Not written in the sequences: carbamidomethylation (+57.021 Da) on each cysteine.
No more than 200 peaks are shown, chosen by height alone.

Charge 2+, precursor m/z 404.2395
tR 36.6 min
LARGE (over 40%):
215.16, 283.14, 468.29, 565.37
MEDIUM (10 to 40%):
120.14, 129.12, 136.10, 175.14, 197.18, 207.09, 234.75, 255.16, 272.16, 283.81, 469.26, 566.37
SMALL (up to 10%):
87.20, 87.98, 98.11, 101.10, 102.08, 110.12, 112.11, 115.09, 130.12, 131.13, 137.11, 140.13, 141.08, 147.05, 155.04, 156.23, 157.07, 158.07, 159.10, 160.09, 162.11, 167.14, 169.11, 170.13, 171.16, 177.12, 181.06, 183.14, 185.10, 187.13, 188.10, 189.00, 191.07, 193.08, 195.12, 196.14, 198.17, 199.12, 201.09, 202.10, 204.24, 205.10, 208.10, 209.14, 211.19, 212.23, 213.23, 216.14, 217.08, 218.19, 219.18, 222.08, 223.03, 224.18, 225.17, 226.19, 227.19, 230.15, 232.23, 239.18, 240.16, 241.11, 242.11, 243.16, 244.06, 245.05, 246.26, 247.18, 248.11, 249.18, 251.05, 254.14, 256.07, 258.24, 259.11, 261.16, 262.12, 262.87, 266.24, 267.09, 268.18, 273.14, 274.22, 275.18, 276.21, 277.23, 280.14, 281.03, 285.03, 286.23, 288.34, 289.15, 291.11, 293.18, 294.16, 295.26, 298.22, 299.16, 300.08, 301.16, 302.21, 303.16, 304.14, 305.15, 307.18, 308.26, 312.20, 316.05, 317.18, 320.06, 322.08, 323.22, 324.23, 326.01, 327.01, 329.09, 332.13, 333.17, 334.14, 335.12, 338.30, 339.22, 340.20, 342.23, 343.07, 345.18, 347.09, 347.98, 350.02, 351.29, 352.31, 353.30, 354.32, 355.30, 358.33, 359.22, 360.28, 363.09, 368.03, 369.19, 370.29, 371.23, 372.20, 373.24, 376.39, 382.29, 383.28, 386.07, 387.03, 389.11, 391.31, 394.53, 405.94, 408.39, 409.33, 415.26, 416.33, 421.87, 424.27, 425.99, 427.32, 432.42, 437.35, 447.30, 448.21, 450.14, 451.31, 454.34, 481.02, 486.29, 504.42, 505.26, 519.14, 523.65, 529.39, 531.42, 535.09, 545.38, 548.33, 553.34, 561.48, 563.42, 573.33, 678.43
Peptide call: EIPPVPR [near certain]
Modifications: none
Calculated mass: 806.4650 Da
Mass error: -0.7 ppm
Matched intensity: 35%
Backbone bonds with an ion: 5 of 6
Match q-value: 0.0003
Species: Mus musculus
Measured neutral mass: 806.464 Da
Residues the ladder does not order: E1-I2
Marked peaks: y1 (175.14); y2 (272.16); y3 (371.23); y4 (468.29); y4++ (234.75); y5 (565.37); y5++ (283.14); b2 (243.16); b3 (340.20); y2-NH3 (255.16); a1 (102.08); a2 (215.16); y3 iso1 (372.20); y4 iso1 (469.26); y5 iso1 (566.37)

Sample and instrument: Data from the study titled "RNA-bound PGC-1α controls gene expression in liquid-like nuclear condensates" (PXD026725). The material is from Mus musculus. The study asks how the C-terminal domain of the transcriptional coactivator PGC-1α binds RNA and assembles protein complexes in muscle cells. Recombinant His-tagged PGC-1α CTD was used to pull down interacting proteins from C2C12 myotube nuclear extracts, with or without RNase treatment, against no-bait controls; TMT proteomics was also performed. The proteins had been digested by trypsin. MS2 resolution: low (0.5 m/z tolerance).